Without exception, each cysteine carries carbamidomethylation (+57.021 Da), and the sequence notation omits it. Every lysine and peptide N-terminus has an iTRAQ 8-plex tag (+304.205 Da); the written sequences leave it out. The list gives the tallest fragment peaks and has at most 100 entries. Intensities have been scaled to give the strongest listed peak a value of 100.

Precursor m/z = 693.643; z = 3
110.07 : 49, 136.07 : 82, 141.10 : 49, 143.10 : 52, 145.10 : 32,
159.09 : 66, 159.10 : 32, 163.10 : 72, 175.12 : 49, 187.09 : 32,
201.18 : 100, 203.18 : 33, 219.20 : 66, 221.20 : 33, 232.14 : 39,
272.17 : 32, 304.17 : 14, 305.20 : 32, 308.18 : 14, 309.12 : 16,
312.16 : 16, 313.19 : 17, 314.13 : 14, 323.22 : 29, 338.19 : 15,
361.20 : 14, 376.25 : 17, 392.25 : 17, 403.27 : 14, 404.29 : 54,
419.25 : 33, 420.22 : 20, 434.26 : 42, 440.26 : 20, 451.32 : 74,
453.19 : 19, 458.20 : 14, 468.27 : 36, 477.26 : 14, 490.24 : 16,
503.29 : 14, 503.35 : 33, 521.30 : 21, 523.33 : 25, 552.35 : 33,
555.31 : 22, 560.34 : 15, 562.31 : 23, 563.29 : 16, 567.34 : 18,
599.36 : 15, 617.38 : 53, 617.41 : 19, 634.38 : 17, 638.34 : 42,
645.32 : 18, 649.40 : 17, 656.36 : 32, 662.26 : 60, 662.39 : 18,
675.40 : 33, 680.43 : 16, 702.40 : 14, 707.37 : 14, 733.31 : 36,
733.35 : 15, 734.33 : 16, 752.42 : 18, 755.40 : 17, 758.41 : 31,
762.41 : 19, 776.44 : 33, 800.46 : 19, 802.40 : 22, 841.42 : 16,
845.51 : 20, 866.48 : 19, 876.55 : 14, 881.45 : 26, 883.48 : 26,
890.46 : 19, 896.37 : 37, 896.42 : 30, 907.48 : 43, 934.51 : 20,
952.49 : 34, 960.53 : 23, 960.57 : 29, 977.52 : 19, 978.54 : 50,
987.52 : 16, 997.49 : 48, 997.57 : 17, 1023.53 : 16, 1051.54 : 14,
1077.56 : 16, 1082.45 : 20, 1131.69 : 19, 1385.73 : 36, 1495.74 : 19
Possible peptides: {"YSTVQNWYAGDEEGR": "99%"}
Elemental formula: C84[13C]7H131N24[15N]O31 | Monoisotopic mass: 2077.9648 Da | Explained intensity: 23% | Neutral mass: 2077.907 Da
Peak assignments: 175.12 is y1, 232.14 is y2, 490.24 is y4, 662.26 is y6, 733.31 is y7, 896.37 is y8, 1082.45 is y9, 468.27 is b1, 555.31 is b2, 656.36 is b3, 755.40 is b4, 883.48 is b5, 997.49 is b6, 638.34 is b3-18, 866.48 is b5-17, 136.07 is immonium Y, 159.09 is immonium W

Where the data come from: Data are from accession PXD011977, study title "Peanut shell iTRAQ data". The analysed material came from Arachis hypogaea. The enzyme used for digestion was trypsin. Source instrument: TripleTOF 5600.